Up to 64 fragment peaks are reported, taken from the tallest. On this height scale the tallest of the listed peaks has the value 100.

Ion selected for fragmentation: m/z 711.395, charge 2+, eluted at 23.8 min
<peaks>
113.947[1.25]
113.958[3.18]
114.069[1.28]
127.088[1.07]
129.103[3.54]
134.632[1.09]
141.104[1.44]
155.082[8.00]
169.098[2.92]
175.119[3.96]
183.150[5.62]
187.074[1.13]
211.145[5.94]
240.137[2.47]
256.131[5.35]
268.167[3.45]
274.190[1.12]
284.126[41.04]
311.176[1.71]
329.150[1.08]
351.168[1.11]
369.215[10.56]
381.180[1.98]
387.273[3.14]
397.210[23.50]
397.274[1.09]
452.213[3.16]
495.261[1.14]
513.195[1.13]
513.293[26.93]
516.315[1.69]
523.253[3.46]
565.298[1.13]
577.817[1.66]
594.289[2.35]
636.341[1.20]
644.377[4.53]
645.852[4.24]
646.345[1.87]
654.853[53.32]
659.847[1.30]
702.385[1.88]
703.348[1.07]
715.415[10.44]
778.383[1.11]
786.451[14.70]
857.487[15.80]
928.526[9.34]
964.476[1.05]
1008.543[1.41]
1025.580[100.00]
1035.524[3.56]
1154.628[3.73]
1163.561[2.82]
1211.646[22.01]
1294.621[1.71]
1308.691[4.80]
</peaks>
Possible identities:
* IPGEPAAAAQELVR (very high)
Calculated mass: 1420.7674 Da
Cleavages seen: 13 of 13
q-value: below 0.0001
Protein: Electron transfer flavoprotein subunit beta (DEACI_0459, A0A8S0X370)
Protein positions: 235-248
Species: Acididesulfobacillus acetoxydans
Residues the ladder does not order: none
Labelled peaks: 175.119 -> y(1); 274.190 -> y(2); 387.273 -> y(3); 516.315 -> y(4); 644.377 -> y(5); 715.415 -> y(6); 786.451 -> y(7); 857.487 -> y(8); 928.526 -> y(9); 1025.580 -> y(10); 513.293 -> y(10)²⁺; 1154.628 -> y(11); 577.817 -> y(11)²⁺; 1211.646 -> y(12); 1308.691 -> y(13); 654.853 -> y(13)²⁺; 211.145 -> b(2); 268.167 -> b(3); 397.210 -> b(4); 565.298 -> b(6); 636.341 -> b(7); 1035.524 -> b(11); 1008.543 -> y(10)-NH3; 645.852 -> y(13)-H2O²⁺; 646.345 -> y(13)-NH3²⁺; 183.150 -> a(2); 369.215 -> a(4); 702.385 -> p-H2O²⁺; 127.088 -> int PG-CO; 141.104 -> int PA-CO; 155.082 -> int PG; 169.098 -> int PA; 187.074 -> int GE; 240.137 -> int PAA; 284.126 -> int PGE; 311.176 -> int PAAA; 329.150 -> int AQE; 381.180 -> int PGEP; 452.213 -> int PGEPA; 523.253 -> int PGEPAA

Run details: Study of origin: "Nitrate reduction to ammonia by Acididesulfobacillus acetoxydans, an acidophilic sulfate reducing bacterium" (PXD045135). Sample from Acididesulfobacillus acetoxydans. Conditions of this sample: strain: DSM 29876; material: cells; medium: anoxic basal medium with glycerol and yeast extract; time: mid-exponential phase; treatment: nitrate as electron acceptor (20 mM nitrate). For digestion, trypsin was used. MS instrument: Orbitrap Exploris 480 | fragmentation: HCD.